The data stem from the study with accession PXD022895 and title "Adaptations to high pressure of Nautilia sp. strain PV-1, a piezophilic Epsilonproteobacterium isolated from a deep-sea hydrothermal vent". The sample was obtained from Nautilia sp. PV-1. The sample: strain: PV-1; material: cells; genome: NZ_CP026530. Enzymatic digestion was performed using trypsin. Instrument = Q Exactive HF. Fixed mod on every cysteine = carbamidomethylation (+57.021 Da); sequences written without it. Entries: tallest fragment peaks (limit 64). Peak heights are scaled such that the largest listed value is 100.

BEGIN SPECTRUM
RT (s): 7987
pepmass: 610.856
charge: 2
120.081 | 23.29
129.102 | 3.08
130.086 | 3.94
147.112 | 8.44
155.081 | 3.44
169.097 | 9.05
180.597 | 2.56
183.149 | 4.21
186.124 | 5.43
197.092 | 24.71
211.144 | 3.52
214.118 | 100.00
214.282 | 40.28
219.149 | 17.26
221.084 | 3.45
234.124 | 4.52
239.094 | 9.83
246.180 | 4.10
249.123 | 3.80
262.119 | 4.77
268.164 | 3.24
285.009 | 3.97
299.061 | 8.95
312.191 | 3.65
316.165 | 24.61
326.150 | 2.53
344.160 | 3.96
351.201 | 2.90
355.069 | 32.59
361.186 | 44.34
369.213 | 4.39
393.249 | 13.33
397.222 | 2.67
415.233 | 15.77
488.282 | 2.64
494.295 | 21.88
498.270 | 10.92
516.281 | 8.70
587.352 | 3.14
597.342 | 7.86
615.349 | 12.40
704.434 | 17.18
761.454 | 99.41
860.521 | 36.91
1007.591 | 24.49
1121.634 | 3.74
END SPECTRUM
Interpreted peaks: imm. F at 120.08 | y_1-18 at 129.10 | y_1-17 at 130.09 | y_1 at 147.11 | int. GP at 155.08 | int. PI-28 at 183.15 | a_2 at 186.12 | b_2-17 at 197.09 | int. PI at 211.14 | b_2 at 214.12 | int. NF-28 at 234.12 | y_2 at 246.18 | int. TF at 249.12 | int. NF at 262.12 | int. GPI at 268.16 | int. PIT at 312.19 | b_3-17 at 344.16 | b_3 at 361.19 | int. GPIT at 369.21 | y_3 at 393.25 | y_4 at 494.30 | y_6 at 704.43 | y_7 at 761.45 | y_8 at 860.52 | y_9 at 1007.59 | y_10 at 1121.63
Potential peptides:
  VNFVGPITFVK: almost certain, 99%
Intensity explained: 68%; Backbone bonds with an ion: 9 of 10; Protein: 5-methyltetrahydropteroyltriglutamate--homocysteine methyltransferase (metE, B9L8D5); Position in protein: 151-161; Measured neutral mass: 1219.697 Da; Residues whose order the peaks leave open: P6-I7